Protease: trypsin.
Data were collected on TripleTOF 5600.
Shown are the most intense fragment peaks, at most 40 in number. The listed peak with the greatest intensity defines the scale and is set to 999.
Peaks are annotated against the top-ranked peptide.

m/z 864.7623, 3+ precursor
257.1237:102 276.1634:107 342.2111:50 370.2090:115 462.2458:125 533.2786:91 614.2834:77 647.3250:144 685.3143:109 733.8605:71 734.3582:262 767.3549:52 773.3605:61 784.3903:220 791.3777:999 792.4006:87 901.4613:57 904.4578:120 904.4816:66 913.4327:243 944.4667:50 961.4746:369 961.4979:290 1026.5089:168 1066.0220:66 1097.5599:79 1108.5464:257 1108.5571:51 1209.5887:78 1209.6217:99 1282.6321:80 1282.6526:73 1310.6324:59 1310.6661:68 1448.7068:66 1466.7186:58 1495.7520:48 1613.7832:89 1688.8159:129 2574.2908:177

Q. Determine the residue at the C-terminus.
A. The residue is arginine (R).

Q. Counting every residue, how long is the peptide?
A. It has 25 residues.

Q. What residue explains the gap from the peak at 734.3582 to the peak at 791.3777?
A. The observed gap, 57.0195, agrees with the residue mass of glycine (G), 57.0215.

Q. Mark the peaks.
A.
y2	276.1634
y3	462.2458
y4	533.2786
y5	647.3250
y6	734.3582
y7	791.3777
y8	904.4578
y9	961.4746
y10	1108.5571
y11	1209.5887
y12	1310.6324
y14	1495.7520
b3	257.1237
b4	370.2090
b6	614.2834
b7	685.3143
b8	784.3903
b9	913.4327
b10	1026.5089
b11	1097.5599
b13	1282.6321
b17	1688.8159
y7-H2O	773.3605
y9-NH3	944.4667
b8-NH3	767.3549
b15-H2O	1466.7186
b16-H2O	1613.7832
a4	342.2111

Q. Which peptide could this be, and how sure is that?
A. AANIDEAVEIANATTFGLGSNAWTR (0.99)

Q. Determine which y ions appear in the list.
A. y2, y3, y4, y5, y6, y7, y8, y9, y10, y11, y12 and y14.